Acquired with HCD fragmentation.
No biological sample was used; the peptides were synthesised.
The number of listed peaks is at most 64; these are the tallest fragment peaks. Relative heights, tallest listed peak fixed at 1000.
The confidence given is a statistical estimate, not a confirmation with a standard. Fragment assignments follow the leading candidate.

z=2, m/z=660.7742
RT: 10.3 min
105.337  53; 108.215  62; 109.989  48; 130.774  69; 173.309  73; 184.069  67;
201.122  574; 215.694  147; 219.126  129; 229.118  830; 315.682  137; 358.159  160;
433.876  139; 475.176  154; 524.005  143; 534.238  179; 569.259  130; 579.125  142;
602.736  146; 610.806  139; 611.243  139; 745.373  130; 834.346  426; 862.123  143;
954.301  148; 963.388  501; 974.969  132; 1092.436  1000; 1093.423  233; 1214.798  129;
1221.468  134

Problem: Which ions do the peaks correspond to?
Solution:
| m/z | ion |
|---|---|
| 534.238 | y4 |
| 834.346 | y7 +GNE |
| 963.388 | y8 +E |
| 1092.436 | y9 +E |
| 1221.468 | y10 +E |
| 611.243 | y10 2+ |
| 229.118 | b2 +VE |
| 358.159 | b3 +E |
| 602.736 | y10-NH3 2+ |
| 201.122 | a2 |

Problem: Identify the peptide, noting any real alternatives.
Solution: VEEEGNEEEEK
Probability: 0.99

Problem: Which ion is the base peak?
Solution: m/z 1092.436: y9, the last 9 residues (EEGNEEEEK), charge 1+.

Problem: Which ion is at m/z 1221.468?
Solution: The peak at m/z 1221.468 comes from y10, that is, the last 10 residues (EEEGNEEEEK), charge 1+.